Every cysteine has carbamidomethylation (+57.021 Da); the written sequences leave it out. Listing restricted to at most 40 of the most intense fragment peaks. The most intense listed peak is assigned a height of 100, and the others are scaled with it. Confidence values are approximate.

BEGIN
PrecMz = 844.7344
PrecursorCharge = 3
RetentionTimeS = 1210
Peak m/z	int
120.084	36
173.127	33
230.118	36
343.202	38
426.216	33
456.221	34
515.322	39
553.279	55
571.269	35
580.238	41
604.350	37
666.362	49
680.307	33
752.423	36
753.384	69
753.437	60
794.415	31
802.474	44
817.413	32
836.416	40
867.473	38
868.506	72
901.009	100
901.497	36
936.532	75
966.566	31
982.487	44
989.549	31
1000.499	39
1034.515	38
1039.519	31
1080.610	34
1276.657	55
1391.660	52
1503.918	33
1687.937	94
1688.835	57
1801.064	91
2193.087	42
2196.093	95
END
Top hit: YIQEIFSTLACGDIIEVSECGK
Chance of being right: 60%
Peak assignments: y5 = 580.238 | y9 = 1034.515 | b6 = 794.415 | b8 = 982.487

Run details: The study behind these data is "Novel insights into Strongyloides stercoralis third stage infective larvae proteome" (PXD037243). organism=Strongyloides stercoralis. The peptides come from proteins digested with trypsin. Spectra were acquired on TripleTOF 5600.